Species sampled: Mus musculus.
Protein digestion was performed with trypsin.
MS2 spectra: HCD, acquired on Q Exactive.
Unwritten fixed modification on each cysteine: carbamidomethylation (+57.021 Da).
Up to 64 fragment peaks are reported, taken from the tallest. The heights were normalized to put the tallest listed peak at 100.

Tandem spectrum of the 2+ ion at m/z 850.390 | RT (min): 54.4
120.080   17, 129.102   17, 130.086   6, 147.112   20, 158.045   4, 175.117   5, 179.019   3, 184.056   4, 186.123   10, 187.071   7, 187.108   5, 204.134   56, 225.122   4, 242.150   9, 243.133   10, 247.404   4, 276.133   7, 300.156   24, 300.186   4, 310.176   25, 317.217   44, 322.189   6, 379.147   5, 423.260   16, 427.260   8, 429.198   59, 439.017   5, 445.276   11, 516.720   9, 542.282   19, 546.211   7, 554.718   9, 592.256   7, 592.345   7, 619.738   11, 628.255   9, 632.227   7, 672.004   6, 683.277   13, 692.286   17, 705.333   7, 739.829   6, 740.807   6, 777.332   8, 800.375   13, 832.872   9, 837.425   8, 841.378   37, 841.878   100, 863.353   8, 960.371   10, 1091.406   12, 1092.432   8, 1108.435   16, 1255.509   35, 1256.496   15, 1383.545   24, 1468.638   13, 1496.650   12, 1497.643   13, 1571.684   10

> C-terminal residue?
The residue is lysine (K).

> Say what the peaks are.
120.080 [imm F], 129.102 [y1-H2O], 130.086 [y1-NH3], 147.112 [y1], 186.123 [y2-H2O], 187.108 [y2-NH3], 204.134 [y2], 242.150 [internal-QI], 276.133 [internal-FQ], 317.217 [y3], 445.276 [y4], 546.211 [b10-NH3^2+], 554.718 [b10^2+], 592.345 [y5], 619.738 [b11-NH3^2+], 628.255 [b11^2+], 683.277 [b12-H2O^2+], 692.286 [b12^2+], 739.829 [b13-H2O^2+], 777.332 [b14^2+], 837.425 [y7], 841.378 [precursor-H2O^2+], 841.878 [precursor-NH3^2+], 863.353 [b8], 960.371 [b9-NH3], 1091.406 [b10-NH3], 1108.435 [b10], 1255.509 [b11], 1383.545 [b12], 1468.638 [a13], 1496.650 [b13], 1497.643 [b13 M+1], 1571.684 [y14]

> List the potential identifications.
QSSSSRDDNMFQIGK
How sure: confident, 99%
Alternative assignments: none in contention

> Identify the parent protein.
Activated RNA polymerase II transcriptional coactivator p15 (Sub1, P11031), residues 54 to 68.

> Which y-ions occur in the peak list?
y1, y2, y3, y4, y5, y7 and y14.

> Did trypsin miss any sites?
missed=1; after R6.